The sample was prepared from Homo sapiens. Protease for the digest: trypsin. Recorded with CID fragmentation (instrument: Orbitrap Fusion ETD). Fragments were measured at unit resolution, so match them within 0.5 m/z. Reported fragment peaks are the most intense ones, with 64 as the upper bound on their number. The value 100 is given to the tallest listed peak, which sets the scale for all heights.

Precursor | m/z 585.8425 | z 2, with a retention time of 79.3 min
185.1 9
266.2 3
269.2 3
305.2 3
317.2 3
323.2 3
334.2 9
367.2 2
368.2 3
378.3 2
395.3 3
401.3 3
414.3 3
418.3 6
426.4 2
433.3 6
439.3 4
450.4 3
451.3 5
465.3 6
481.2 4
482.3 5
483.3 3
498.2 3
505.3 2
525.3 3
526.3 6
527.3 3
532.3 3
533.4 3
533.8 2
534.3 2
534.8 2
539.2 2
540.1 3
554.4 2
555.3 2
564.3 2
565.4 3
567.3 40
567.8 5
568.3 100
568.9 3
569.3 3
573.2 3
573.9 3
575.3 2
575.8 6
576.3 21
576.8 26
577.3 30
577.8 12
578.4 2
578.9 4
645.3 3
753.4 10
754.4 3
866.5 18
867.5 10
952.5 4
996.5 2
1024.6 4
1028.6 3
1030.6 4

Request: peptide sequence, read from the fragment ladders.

The neutral mass is 1169.670 Da for the 2+ precursor at m/z 585.8425.

y fragments, read from the C-terminus, starting with one water and one proton (19.018):
y? 439.3: +420.3 = unidentified residues
y? 526.3: +87.0 = S
y? 753.4: +227.1 = a gap that could be A + R, or L/I + N, or Q + V
From the last y ion up to MH+: 417.3 = L/I with the terminal +304.21

For the b series, read from the N-terminus and start from a proton (1.007):
b1 418.3: +417.3 = L/I with the terminal +304.21
b2 532.3: +114.0 = N
b3 645.3: +113.0 = L/I
b? 996.5: +351.2 = unidentified residues
From: last b ion; to: whole peptide (MH+ - H2O); difference: 156.2 = R

Across the two ladders, b 996.5 to the complement of y 439.3: 264.1 = a gap that could be T + Y

Sequence with mass gaps: (+304.21)-LNLS<gap 264.1>R. Leu and Ile weigh the same, so both are written L.

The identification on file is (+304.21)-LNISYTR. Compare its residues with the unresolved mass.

264.1 = YT (calculated 264.111)
Calculated mass 1169.671 Da; observed 1169.670 Da.

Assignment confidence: 95%
Labelled peaks: y3 (439.3) | y4 (526.3) | y6 (753.4) | b1 (418.3) | b2 (532.3) | b3 (645.3) | b6 (996.5) | p-H2O++ (577.3) | y6 iso1 (754.4)